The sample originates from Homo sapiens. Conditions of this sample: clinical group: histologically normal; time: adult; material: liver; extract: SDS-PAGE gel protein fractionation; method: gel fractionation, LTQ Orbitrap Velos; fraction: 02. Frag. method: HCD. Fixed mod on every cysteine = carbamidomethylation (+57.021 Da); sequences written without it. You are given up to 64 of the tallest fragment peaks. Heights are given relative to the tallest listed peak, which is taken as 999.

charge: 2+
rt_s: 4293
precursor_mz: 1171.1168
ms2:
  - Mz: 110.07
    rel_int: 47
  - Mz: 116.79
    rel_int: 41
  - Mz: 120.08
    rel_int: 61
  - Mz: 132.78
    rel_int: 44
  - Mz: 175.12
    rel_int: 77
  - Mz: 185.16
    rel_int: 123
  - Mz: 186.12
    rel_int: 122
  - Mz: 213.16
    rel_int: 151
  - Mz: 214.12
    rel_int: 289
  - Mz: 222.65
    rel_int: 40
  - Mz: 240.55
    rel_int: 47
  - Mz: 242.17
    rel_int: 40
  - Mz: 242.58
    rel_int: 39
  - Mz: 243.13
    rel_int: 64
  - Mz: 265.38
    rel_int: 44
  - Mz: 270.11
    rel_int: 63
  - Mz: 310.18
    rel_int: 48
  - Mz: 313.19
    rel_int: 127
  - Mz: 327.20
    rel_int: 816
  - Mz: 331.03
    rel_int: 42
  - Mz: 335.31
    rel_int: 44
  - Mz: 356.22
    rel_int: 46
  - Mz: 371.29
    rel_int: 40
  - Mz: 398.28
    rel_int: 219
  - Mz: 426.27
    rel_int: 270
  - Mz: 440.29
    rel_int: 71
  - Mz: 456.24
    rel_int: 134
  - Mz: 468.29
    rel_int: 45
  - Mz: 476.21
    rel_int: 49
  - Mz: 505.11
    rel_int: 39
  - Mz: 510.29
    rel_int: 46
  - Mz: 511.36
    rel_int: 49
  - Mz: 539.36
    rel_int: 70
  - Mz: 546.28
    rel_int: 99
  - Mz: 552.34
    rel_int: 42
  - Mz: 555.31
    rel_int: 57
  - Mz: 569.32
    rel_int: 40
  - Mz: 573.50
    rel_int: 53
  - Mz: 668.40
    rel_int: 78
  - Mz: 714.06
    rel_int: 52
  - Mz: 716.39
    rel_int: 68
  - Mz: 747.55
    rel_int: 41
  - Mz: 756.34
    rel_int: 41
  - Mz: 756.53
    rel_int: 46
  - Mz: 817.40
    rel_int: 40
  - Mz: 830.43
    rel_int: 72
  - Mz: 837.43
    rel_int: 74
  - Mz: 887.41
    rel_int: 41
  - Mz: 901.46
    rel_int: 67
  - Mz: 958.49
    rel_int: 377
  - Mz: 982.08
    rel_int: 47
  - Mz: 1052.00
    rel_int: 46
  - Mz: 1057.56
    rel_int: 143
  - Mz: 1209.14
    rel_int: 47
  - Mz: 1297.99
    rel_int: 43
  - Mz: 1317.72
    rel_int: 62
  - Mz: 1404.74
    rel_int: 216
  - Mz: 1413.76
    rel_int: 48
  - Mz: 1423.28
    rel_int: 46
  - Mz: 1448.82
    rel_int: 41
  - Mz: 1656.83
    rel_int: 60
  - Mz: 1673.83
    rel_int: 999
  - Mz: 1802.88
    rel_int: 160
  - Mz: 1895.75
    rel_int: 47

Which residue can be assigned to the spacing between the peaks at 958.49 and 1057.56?
Gap: 99.07 | Match: valine (V) | Residue mass: 99.07

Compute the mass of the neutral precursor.
Applying (m/z − 1.00728) × 2 yields 2340.219 Da.

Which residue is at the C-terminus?
R = arginine.

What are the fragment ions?
y1 at 175.12 | y4 at 546.28 | y6 at 716.39 | y7 at 830.43 | y8 at 901.46 | y9 at 958.49 | y10 at 1057.56 | y12 at 1317.72 | y13 at 1404.74 | y16 at 1673.83 | y16^2+ at 837.43 | y17 at 1802.88 | b2 at 213.16 | b3 at 327.20 | b4 at 426.27 | b5 at 539.36 | b6 at 668.40 | y16-NH3 at 1656.83 | b3-NH3 at 310.18 | a2 at 185.16 | a4 at 398.28 | a5 at 511.36 | internal VN-CO at 186.12 | internal VN at 214.12 | internal LE at 243.13 | internal VNV at 313.19 | internal NVLE at 456.24 | imm F at 120.08

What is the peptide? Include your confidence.
LVNVLEPGDSFLVGANGIWGQR, very strong, 99%

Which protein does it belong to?
Alanine--glyoxylate aminotransferase (AGXT, P21549), residues 90 to 111.